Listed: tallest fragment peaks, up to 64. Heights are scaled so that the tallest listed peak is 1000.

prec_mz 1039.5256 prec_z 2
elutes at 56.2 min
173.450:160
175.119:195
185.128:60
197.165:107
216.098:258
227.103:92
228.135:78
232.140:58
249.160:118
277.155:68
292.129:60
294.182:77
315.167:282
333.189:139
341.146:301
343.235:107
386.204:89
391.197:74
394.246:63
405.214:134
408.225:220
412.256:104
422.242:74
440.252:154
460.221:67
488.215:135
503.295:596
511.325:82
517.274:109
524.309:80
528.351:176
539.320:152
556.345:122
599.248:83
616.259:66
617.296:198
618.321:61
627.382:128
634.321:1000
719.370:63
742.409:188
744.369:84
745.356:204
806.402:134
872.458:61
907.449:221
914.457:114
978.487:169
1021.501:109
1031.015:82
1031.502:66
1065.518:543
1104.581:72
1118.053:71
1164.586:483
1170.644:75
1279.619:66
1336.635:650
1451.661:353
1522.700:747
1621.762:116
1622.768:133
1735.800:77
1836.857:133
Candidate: KITNVADGDVSATSTDAVTGR
P(correct): 99%
Modified residues: none
Elemental formula: C84H144N26O35
Monoisotopic mass: 2077.0287 Da
Precursor error: +3.8 ppm
Explained intensity: 61%
Cleavages seen: 18 of 20
Protein: Hep/Hag repeat protein (HMPREF0397_0591, D5RBK6)
Peak labels: y1 = 175.12; internal TN = 216.10; y2 = 232.14; internal TNV = 315.17; y3 = 333.19; b3 = 343.24; internal TNVA = 386.20; b4-NH3 = 440.25; y5 = 503.30; a5 = 528.35; b5-NH3 = 539.32; b5 = 556.35; y6 = 618.32; b6 = 627.38; y7 = 719.37; b7 = 742.41; y8 = 806.40; y9 = 907.45; b9 = 914.46; y10 = 978.49; parent-NH3²⁺ = 1031.02; y11 = 1065.52; y12 = 1164.59; y13 = 1279.62; y14 = 1336.64; y15 = 1451.66; y16 = 1522.70; y17 = 1621.76; y17 iso1 = 1622.77; y18 = 1735.80; y19 = 1836.86

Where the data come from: The sample was sourced from Fusobacterium nucleatum subsp. nucleatum ATCC 23726. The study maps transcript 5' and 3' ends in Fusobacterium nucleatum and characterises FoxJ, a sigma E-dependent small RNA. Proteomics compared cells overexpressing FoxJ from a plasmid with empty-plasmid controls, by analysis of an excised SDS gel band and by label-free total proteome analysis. Conditions of this sample: strain: ATCC 23726; material: cells; genome: NZ_CP028109.1. Enzyme used for proteolysis: trypsin. Mass spectrometer Orbitrap Fusion, fragmentation HCD.